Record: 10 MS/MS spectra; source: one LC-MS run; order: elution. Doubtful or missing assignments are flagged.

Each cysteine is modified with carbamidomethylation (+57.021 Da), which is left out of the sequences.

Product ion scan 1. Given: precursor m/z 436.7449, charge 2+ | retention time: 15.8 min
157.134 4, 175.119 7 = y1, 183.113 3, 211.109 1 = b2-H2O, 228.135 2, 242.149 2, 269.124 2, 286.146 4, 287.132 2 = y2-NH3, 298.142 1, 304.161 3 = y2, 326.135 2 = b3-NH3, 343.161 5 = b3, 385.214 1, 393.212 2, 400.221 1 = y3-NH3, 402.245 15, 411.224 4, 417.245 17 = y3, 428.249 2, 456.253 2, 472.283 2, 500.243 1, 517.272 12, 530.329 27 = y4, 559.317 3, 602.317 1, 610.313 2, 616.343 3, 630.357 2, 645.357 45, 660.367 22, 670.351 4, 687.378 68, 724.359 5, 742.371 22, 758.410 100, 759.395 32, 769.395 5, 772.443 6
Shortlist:
* DLNLIER: 0.60
Observed mass: 871.475 Da

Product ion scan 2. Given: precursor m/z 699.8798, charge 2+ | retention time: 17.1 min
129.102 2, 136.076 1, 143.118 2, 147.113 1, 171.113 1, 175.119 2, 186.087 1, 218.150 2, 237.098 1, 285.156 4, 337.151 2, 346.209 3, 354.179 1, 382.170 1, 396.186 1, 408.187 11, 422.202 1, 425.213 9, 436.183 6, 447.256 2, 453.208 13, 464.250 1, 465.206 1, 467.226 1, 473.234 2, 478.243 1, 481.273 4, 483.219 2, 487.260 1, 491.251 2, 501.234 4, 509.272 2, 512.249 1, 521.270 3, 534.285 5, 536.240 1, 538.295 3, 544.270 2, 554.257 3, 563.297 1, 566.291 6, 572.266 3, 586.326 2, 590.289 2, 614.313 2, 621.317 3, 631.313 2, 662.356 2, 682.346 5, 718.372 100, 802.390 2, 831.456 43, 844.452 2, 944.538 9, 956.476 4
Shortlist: none found
Observed mass: 1397.745 Da

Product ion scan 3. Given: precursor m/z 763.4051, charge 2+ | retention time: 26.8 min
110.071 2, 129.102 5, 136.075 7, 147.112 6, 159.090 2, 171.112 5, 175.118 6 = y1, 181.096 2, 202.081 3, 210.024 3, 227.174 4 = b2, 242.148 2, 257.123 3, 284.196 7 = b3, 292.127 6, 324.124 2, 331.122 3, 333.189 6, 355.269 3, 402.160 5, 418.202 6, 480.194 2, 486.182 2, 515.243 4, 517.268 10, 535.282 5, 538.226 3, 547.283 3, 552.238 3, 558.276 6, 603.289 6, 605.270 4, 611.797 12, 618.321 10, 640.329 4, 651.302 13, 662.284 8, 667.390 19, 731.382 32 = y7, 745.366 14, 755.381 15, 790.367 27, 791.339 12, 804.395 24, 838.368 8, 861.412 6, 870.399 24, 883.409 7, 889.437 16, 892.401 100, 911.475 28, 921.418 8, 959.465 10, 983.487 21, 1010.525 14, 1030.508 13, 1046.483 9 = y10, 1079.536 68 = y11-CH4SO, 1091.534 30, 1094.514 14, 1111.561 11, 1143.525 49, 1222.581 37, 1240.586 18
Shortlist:
* LLGVPAEDPM[Oxidation]AVAAR: 0.65
Observed mass: 1524.796 Da

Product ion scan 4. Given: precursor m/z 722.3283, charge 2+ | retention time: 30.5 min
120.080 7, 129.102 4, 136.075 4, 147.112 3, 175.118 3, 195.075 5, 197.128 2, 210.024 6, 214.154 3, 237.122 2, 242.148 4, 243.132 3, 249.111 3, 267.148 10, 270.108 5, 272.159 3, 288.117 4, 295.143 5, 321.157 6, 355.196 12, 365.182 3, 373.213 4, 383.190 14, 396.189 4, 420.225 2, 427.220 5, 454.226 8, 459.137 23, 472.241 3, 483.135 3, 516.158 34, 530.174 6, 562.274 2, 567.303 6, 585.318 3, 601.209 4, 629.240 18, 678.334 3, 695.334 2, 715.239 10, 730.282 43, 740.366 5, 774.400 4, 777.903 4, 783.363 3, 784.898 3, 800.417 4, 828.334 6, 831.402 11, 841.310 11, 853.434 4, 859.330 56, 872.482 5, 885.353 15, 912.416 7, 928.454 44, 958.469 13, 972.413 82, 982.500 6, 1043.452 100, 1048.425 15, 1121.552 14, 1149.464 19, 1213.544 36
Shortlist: no peptide assigned
Observed mass: 1442.642 Da

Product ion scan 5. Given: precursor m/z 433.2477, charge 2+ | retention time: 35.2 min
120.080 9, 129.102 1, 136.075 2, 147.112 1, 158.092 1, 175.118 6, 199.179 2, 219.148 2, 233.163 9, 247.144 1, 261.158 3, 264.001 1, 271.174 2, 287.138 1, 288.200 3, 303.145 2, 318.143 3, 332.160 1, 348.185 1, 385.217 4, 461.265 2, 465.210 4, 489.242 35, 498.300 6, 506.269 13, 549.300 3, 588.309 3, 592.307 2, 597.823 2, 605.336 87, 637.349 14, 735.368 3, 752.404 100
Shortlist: unknown
Observed mass: 864.481 Da

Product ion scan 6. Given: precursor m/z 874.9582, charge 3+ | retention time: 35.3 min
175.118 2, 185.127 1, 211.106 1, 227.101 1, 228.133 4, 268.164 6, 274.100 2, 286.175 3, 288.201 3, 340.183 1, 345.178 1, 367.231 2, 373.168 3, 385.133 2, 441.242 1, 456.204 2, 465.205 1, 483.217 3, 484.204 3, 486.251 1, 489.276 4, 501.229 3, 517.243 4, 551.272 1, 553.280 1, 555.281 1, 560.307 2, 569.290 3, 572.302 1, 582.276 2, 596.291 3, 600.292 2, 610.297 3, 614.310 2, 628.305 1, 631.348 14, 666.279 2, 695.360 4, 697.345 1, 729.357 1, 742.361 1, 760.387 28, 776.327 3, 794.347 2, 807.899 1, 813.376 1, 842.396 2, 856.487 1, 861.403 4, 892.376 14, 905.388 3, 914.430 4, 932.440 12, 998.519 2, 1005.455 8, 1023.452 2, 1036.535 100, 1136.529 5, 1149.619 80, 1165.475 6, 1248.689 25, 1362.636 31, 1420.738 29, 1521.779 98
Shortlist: unknown
Observed mass: 2621.853 Da

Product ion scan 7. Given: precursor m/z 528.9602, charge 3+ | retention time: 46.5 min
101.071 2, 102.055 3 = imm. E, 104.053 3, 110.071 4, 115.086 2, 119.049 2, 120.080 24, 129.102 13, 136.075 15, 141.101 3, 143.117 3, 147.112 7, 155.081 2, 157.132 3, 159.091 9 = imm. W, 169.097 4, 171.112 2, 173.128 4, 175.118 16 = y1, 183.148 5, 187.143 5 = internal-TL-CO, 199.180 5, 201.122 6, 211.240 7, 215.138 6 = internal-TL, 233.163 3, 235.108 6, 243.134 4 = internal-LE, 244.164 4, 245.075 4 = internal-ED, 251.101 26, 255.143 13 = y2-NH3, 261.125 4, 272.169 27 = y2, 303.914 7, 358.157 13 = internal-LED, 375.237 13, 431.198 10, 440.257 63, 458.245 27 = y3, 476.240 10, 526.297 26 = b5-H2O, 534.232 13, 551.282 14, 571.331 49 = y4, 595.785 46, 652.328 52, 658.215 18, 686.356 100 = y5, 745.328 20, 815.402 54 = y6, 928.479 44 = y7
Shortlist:
* TKVNTLLEDIWPR: 0.98
Bonds covered: 7 of 12
Source protein: glucose-1-phosphate adenylyltransferase (PPAR00522_LOCUS6179, A0A6U0V060)
Observed mass: 1583.859 Da
Order not shown by the fragments: T1-L6

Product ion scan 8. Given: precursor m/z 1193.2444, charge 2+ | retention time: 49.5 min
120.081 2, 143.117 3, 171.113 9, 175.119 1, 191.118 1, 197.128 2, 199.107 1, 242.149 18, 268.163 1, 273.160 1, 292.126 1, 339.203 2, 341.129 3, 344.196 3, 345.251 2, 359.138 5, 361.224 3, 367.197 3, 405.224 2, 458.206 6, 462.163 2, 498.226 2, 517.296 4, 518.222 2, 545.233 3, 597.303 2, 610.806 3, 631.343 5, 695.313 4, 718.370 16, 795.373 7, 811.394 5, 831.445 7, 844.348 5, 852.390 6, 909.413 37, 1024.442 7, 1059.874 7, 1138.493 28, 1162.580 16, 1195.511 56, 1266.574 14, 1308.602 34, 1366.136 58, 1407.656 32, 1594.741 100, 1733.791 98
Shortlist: not identified
Observed mass: 2384.474 Da

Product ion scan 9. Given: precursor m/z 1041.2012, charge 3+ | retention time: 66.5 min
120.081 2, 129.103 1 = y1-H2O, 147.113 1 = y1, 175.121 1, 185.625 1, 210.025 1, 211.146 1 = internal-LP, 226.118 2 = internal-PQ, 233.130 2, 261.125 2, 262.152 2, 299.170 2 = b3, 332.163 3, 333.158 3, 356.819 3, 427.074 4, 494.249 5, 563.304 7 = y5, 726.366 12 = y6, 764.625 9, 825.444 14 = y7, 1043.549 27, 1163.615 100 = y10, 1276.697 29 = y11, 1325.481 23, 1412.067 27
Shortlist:
* LANYSDDLAEAVVQNEILPQLVYSLSEK: 0.90
Bonds covered: 7 of 27
Source protein: Sperm-associated antigen 6 (PPAR00522_LOCUS18693, A0A7S0VEK3)
Observed mass: 3120.582 Da
Order not shown by the fragments: L1-N3, Y4-I17, P19-L21, S24-E27

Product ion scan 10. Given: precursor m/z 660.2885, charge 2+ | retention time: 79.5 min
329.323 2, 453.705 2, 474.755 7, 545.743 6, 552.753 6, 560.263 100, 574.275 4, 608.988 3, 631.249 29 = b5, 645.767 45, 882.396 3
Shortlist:
* EEEKDEQQER: 0.35
Observed mass: 1318.562 Da

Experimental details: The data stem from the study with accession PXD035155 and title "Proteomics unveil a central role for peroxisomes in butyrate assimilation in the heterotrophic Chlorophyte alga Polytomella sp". The origin of the sample is Polytomella sp. SAG 198.80. Total cell proteins stacked in 12% SDS-PAGE, in-gel trypsin digestion; nanoLC-MS/MS on Ultimate 3000 RSLCnano with C18 column (80 min gradient) and Q Exactive HF; label-free MS1 quantification. Experimental condition: strain: SAG 198.80; material: cells; medium: HAP medium with acetate (1 gC/L); time: exponential growth phase. Cleaved with trypsin. Note that the instrument was Q Exactive HF.